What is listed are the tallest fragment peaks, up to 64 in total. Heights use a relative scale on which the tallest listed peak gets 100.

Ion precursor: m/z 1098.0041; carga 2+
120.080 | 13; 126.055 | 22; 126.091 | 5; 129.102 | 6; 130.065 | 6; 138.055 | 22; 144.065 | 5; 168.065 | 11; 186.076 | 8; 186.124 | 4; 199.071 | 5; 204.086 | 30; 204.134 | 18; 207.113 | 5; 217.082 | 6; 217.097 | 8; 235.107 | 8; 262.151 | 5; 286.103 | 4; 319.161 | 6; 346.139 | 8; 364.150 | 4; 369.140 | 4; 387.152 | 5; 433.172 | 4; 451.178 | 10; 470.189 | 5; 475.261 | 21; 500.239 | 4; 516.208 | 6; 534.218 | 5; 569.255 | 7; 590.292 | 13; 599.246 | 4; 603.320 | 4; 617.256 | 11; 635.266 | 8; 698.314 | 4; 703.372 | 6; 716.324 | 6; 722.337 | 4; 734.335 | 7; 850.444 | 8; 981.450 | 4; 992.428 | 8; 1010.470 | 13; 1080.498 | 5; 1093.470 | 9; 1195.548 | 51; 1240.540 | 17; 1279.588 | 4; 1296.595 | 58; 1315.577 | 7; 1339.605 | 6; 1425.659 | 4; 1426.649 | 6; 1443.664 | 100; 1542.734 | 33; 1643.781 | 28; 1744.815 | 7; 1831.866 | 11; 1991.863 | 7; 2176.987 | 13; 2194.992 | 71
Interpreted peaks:
imm(F)	120.080
y1-H2O	129.102
y2-H2O	186.124
internal-SE-H2O	199.071
y2	204.134
a2	207.113
internal-SE	217.082
b2-H2O	217.097
b2	235.107
y3	319.161
b3-H2O	346.139
b3	364.150
b4-H2O	433.172
b4	451.178
y4	475.261
b5-H2O	534.218
y5	590.292
b6-H2O	635.266
y6	703.372
y12 2+	722.337
b7-H2O	734.335
y7	850.444
y8	1010.470
y10	1195.548
y11	1296.595
y12-H2O	1425.659
y12-NH3	1426.649
y12	1443.664
y13	1542.734
y14	1643.781
y15	1744.815
y16	1831.866
b17	1991.863
precursor	2194.992
Best candidate: FSESTTVFTGQC(cam)FIDRN(deam)GK
Estimated probability: 99%
Monoisotopic mass: 2194.0001 Da
Precursor mass error: -2.9 ppm
Intensity explained: 69%
Bond coverage: 15 of 18
Protein match: Avidin (AVD, P02701)
Protein positions: 96-114
Taxon: Gallus gallus

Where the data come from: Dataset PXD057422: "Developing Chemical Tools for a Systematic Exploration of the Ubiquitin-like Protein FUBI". The analysed material came from Homo sapiens. Recorded for this sample: strain: HEK293T; material: cell lysate pulldown; extract: neutravidin affinity pulldown. The peptides result from digestion with trypsin. Data acquired on Orbitrap Exploris 480. Multiply charged fragments may be listed at their singly charged m/z, since the data were charge-deconvoluted.